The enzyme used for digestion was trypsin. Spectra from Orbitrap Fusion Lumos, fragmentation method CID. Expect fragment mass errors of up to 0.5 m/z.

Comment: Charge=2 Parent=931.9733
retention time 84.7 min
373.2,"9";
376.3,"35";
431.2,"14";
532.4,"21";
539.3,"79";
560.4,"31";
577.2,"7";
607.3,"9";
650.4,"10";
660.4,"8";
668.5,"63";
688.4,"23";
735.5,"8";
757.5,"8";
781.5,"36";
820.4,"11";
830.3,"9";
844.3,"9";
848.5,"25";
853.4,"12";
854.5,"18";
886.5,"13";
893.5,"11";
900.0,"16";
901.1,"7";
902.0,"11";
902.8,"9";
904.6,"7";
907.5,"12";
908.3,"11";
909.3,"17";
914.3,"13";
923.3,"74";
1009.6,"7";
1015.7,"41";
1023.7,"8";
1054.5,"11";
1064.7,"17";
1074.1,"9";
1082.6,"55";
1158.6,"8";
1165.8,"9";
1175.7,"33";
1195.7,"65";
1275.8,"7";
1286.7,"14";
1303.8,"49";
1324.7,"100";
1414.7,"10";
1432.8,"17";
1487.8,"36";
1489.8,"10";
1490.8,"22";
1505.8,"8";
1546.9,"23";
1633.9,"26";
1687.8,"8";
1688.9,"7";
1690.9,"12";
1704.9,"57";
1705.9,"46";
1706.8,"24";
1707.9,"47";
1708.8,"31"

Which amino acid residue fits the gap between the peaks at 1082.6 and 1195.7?
The two peaks differ by 113.1; this matches leucine or isoleucine (L/I), residue mass 113.1.

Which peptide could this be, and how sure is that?
[+229.1629]-SNEQC[+57.0215]SFIEYK[+229.1629], confident, 99%

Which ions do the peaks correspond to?
mz,ion
376.3,y1+
539.3,y2+
668.5,y3+
781.5,y4+
1015.7,y6+
1175.7,y7+
1303.8,y8+
1432.8,y9+
1546.9,y10+
431.2,b2+
560.4,b3+
688.4,b4+
848.5,b5+
1082.6,b7+
1195.7,b8+
1324.7,b9+
1487.8,b10+
650.4,y3-H2O+
1158.6,y7-NH3+
1286.7,y8-NH3+
1414.7,y9-H2O+
532.4,a3+
660.4,a4+
820.4,a5+
907.5,a6+
1054.5,a7+
923.3,prec-H2O++

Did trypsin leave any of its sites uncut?
No site was missed.